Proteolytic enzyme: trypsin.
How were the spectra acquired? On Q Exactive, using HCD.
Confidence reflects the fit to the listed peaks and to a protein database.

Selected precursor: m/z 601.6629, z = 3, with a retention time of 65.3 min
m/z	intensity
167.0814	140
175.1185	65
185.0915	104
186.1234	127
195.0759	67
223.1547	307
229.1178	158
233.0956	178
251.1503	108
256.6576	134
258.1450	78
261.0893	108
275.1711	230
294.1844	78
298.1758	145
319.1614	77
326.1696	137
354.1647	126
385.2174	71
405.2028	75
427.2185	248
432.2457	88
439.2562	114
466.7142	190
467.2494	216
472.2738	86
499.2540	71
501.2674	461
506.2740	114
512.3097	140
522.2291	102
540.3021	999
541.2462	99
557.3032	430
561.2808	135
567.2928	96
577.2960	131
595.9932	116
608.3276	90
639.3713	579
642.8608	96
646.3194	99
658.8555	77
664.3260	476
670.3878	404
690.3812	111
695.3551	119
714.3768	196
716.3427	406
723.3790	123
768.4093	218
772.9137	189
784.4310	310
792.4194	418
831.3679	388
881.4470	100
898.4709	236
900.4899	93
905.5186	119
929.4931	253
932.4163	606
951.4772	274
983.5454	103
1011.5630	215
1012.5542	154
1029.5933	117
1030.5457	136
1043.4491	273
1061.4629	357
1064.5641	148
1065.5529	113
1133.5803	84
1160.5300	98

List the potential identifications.
RVETALNNLKYPEGAK
Match confidence: 99%
Competing matches: none in contention

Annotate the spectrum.
258.1450 [y3-NH3]; 275.1711 [y3]; 385.2174 [b3]; 501.2674 [y5]; 506.2740 [b9²⁺]; 557.3032 [b5]; 567.2928 [y10²⁺]; 595.9932 [precursor-NH3³⁺]; 642.8608 [b11-H2O²⁺]; 646.3194 [y6-H2O]; 664.3260 [y6]; 670.3878 [b6]; 784.4310 [b7]; 792.4194 [y7]; 881.4470 [b8-NH3]; 898.4709 [b8]; 905.5186 [y8]; 1011.5630 [b9]; 1133.5803 [y10]

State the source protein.
Uncharacterized protein aq_2088 (aq_2088, O67861), residues 128 to 143.